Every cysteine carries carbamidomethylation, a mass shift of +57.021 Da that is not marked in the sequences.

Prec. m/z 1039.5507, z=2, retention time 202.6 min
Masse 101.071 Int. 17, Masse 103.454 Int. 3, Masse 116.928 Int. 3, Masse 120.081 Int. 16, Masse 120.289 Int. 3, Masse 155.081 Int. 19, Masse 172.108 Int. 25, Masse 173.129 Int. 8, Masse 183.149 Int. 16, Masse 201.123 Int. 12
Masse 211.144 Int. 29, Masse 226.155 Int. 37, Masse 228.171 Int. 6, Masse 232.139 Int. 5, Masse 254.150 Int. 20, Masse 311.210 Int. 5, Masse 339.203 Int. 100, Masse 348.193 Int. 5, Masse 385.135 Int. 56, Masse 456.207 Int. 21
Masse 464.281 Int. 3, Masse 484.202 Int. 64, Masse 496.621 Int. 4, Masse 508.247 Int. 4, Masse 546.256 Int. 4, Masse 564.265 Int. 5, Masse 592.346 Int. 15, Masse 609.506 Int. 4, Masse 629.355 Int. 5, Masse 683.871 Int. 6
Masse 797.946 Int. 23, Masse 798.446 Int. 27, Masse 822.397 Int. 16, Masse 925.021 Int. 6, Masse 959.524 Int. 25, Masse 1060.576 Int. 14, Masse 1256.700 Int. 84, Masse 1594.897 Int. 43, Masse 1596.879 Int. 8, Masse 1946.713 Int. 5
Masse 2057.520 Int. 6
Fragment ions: y2 +GR at 232.139, y4 +FE at 508.247, y8 at 959.524, y9 +T at 1060.576, y11 +PV at 1256.700, y14 +PLQ at 1594.897, y14^2 at 797.946, b4 at 385.135, b5 +V at 484.202, b8 +PLQ at 822.397, y12-H2O^2 at 683.871, a5 at 456.207, int PG at 155.081, int VT-CO at 173.129, int PL-CO at 183.149, int VT at 201.123, int PL at 211.144, int PGV at 254.150, int PLQ at 339.203, int PGVPLQ at 592.346, Imm-Q at 101.071, Imm-F at 120.081, y14^2+i at 798.446
Proposed peptide: DDPGVPLQPVTPLQLFEGR
Match confidence: highly likely, 90%
Modified residues: none; Theoretical neutral mass: 2077.0844 Da; Intensity explained: 82%; Cleavages seen: 7 of 18; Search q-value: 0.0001; Order taken from the database: D1-G4, P6-Q8, P9-V10, P12-L15, F16-E17, G18-R19

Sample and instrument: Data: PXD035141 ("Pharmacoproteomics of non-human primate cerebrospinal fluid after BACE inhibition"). The biological material was derived from Macaca mulatta. The protein sample was treated with trypsin for digestion. Acquisition: HCD on Q Exactive.